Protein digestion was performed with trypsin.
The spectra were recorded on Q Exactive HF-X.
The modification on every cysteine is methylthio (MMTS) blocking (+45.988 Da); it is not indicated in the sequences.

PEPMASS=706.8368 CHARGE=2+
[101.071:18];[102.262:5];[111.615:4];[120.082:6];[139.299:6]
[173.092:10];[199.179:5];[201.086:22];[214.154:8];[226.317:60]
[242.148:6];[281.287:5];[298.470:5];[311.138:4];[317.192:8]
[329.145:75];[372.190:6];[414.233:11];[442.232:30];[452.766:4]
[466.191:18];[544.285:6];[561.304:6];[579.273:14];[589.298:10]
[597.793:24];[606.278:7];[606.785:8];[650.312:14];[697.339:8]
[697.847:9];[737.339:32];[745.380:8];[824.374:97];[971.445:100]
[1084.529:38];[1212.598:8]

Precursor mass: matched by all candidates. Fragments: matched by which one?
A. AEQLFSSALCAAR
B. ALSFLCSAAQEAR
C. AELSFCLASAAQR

The answer is A.

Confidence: almost certain, 99%
Marked peaks:
y3: 317.192
y4: 466.191
y5: 579.273
y6: 650.312
y7: 737.339
y8: 824.374
y9: 971.445
y10: 1084.529
y11: 1212.598
b2: 201.086
b3: 329.145
b4: 442.232
b5: 589.298
y11-H2O++: 597.793
b3-H2O: 311.138
a2: 173.092
a4: 414.233
a5: 561.304
internal QL-CO: 214.154
internal QL: 242.148
Q immonium: 101.071
F immonium: 120.082